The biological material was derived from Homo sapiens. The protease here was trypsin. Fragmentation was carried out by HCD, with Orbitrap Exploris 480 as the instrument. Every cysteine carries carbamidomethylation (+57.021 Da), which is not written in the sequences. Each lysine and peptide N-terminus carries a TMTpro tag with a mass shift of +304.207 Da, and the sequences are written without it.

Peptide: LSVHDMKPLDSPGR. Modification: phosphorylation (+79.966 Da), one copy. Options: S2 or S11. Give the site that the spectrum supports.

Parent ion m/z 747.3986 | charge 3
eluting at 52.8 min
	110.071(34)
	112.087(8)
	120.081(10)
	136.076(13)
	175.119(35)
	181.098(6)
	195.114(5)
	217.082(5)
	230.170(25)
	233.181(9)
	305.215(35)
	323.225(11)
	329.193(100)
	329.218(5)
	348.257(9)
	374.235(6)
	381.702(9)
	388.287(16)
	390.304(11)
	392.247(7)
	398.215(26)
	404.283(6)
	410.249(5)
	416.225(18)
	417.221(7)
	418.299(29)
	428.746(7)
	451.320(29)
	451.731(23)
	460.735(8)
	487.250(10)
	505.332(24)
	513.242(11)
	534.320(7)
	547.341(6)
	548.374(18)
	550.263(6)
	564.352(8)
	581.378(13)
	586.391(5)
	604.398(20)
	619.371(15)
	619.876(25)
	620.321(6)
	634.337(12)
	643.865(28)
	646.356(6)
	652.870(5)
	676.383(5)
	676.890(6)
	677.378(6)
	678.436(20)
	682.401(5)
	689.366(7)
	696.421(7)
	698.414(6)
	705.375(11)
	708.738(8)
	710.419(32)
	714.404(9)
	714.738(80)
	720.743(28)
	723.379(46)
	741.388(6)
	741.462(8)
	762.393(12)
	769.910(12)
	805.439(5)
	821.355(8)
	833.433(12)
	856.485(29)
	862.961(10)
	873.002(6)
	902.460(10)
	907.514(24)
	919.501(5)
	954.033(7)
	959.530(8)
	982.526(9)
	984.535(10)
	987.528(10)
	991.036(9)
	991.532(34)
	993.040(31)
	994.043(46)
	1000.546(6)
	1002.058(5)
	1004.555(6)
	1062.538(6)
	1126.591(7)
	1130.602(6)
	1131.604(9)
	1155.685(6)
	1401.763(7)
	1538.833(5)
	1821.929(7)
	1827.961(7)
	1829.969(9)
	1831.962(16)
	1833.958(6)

The site that agrees with b2 at 505.332, b7++ at 710.419 and b5 at 856.485 is S11 and not S2. The residue carrying it is S11: LSVHDMKPLDS[Phospho]PGR.

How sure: 99%
Peak annotations: {"175.119": "y1", "329.193": "y3", "821.355": "y7", "418.299": "b1", "505.332": "b2", "604.398": "b3", "741.462": "b4", "856.485": "b5", "428.746": "b5++", "987.528": "b6", "710.419": "b7++", "873.002": "b10++", "398.215": "y4-H3PO4", "513.242": "y5-H3PO4", "723.379": "y7-H3PO4", "1155.685": "y8-H3PO4", "643.865": "y9-H3PO4++", "1401.763": "y10-H3PO4", "769.910": "y11-H3PO4++", "862.961": "y13-H3PO4++", "586.391": "b3-H2O", "907.514": "b11-H3PO4++", "984.535": "b13-H3PO4++", "390.304": "a1", "959.530": "a6", "714.738": "precursor-H3PO4+++", "741.388": "precursor-H2O+++", "564.352": "internal-MK", "110.071": "imm H", "112.087": "imm R-NH3", "305.215": "whole tag"}